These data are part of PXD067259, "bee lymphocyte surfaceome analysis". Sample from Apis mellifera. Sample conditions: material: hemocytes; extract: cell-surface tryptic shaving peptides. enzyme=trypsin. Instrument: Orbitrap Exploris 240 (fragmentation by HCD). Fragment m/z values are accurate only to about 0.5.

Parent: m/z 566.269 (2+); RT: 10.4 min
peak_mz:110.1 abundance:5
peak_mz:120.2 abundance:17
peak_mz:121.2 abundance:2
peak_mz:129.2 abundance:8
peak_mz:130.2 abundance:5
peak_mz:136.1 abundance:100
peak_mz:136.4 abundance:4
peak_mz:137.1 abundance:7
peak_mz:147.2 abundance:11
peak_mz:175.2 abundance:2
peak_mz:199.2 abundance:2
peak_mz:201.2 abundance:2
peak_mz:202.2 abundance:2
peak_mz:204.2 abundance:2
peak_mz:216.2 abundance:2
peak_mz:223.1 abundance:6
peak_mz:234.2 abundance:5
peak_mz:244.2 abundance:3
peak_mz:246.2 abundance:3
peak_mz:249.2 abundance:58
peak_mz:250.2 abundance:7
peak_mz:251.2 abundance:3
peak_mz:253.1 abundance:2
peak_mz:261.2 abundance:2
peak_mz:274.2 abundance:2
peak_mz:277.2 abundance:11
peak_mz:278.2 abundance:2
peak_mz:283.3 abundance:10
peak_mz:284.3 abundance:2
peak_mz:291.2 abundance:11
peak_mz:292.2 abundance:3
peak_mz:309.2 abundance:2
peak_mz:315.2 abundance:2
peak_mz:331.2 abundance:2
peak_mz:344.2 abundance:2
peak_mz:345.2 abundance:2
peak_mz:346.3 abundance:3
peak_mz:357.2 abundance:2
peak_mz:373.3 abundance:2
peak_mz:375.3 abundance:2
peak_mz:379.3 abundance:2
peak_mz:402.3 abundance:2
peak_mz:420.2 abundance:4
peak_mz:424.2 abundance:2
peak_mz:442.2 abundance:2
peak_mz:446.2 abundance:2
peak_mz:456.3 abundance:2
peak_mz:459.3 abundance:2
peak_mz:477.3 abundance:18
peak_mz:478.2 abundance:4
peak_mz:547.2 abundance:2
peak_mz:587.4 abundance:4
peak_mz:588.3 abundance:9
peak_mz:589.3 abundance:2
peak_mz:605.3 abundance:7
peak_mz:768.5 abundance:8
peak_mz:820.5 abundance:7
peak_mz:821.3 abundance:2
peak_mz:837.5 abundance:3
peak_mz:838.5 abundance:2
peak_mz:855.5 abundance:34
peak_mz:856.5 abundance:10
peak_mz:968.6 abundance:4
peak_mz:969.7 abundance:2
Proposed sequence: YLSYQGEGSK
Est. probability: 0.99
Mods: none | Elemental formula: C50H74N12O18 | Monoisotopic mass: 1130.5244 Da | Cleavages seen: 9 of 9 | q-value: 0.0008 | Source protein: Apolipophorins (LOC408961, A0A7M7SQ18) | Protein positions: 756-765 | Species: Apis mellifera | Order not shown by the fragments: none
Fragment ions: y1+ 147.2, y2+ 234.2, y3+ 291.2, y4+ 420.2, y5+ 477.3, y6+ 605.3, y7+ 768.5, y8+ 855.5, y9+ 968.6, b2+ 277.2, y1-H2O+ 129.2, y2-H2O+ 216.2, y4-H2O+ 402.3, y5-H2O+ 459.3, y6-H2O+ 587.4, y6-NH3+ 588.3, y8-H2O+ 837.5, b3-H2O+ 346.3, a2+ 249.2, y5+ iso1 478.2, y6-NH3+ iso1 589.3, y8+ iso1 856.5, y9+ iso1 969.7